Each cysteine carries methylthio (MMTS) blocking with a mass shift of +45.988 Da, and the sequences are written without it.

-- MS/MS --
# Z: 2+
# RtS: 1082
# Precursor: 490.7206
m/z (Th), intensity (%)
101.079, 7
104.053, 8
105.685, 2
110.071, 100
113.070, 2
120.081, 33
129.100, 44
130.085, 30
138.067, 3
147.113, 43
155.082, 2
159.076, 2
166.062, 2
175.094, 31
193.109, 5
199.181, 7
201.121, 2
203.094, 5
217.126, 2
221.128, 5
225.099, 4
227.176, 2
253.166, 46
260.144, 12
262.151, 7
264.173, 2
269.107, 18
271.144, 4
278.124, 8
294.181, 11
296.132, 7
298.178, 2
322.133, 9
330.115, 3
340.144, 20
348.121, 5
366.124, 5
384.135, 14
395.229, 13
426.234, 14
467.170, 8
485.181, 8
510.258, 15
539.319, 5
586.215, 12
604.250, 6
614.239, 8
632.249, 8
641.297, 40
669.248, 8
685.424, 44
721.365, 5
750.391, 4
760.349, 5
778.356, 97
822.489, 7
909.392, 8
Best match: AMHMDTFK (confident, 99%)
Chemical formula: C42H65N11O12S2; Mass error: +1.1 ppm; Bond coverage: 7 of 7; Observed mass: 979.427 Da; Order not fixed by the main ion series: none
Interpreted peaks: 104.053 [M immonium]; 110.071 [H immonium]; 120.081 [F immonium]; 130.085 [y1-NH3]; 147.113 [y1]; 269.107 [internal MH]; 294.181 [y2]; 322.133 [b3-H2O]; 340.144 [b3]; 348.121 [internal MDT]; 384.135 [internal HMD]; 395.229 [y3]; 485.181 [internal HMDT]; 510.258 [y4]; 586.215 [b5]; 641.297 [y5]; 669.248 [b6-H2O]; 760.349 [y6-H2O]; 778.356 [y6]; 909.392 [y7]

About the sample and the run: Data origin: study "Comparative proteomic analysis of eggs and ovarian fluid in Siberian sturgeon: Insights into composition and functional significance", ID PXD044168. Origin (species): Acipenser baerii. Protease for the digest: trypsin. The instrument in this experiment was Orbitrap Exploris 480.